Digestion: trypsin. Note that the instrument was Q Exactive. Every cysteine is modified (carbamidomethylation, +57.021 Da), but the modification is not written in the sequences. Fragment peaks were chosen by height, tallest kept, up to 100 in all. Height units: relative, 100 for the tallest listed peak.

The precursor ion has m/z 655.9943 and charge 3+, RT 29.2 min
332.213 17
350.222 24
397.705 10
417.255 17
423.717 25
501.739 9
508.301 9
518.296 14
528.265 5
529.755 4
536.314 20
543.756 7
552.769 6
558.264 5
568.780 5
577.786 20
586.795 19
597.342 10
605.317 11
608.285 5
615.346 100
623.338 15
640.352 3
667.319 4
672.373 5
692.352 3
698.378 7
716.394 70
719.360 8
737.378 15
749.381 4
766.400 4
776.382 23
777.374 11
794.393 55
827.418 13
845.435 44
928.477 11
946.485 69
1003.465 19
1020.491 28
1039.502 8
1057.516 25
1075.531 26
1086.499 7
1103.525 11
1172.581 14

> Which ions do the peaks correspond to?
615.346 -> y6 | 716.394 -> y7 | 946.485 -> y9 | 794.393 -> b7 | 845.435 -> y8 | 1020.491 -> b9 | 1075.531 -> y10 | 1057.516 -> y10-H2O | 350.222 -> b3 | 776.382 -> b7-H2O | 577.786 -> y11-H2O++ | 586.795 -> y11++ | 1003.465 -> b9-NH3 | 332.213 -> b3-H2O | 737.378 -> b6 | 623.338 -> b5 | 1172.581 -> y11 | 518.296 -> y5 | 827.418 -> y8-H2O | 1103.525 -> b10-H2O | 777.374 -> b7-NH3 | 605.317 -> b5-H2O | 928.477 -> y9-H2O | 597.342 -> y6-H2O | 397.705 -> b7++ | 501.739 -> b9-H2O++ | 719.360 -> b6-H2O | 698.378 -> y7-H2O | 552.769 -> b10-NH3++ | 667.319 -> b12-H2O++ | 529.755 -> y10-NH3++ | 766.400 -> a7

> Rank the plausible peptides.
HVLWSNGPETETPTVGNK
Assignment confidence: 99%

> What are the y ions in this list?
y5, y6, y7, y8, y9, y10 and y11.